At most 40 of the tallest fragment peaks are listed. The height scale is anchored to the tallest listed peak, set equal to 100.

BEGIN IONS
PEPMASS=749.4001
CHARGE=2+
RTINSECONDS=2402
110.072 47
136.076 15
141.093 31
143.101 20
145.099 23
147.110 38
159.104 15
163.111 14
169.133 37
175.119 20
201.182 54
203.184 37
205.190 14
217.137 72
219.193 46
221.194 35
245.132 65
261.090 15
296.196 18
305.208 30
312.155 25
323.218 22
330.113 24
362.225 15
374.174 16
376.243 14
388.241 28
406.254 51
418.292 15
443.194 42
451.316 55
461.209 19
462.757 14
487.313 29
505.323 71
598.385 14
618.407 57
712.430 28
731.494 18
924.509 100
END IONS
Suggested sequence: LMESIPDNFK(itraq8) (confidence 99%)
Modified residues: an iTRAQ 8-plex tag on K10; Formula: C60[13C]7H108N15[15N]O20S; Explained intensity: 33%; Backbone bonds with an ion: 7 of 9; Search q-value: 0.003; Residues whose order the peaks leave open: L1-M2, P6-D7
Peak identities: 217.137 -> a2 | 245.132 -> b2 | 374.174 -> b3 | 443.194 -> b4-18 | 451.316 -> y1 | 461.209 -> b4 | 462.757 -> y5^2 | 598.385 -> y2 | 712.430 -> y3 | 924.509 -> y5

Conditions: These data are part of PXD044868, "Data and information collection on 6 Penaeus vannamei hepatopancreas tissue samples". Sample source (organism): Penaeus vannamei. Sample details: material: hepatopancreas; treatment: white spot syndrome virus infection; time: 12 h post infection. The peptides come from proteins digested with trypsin. Instrument used: Q Exactive HF.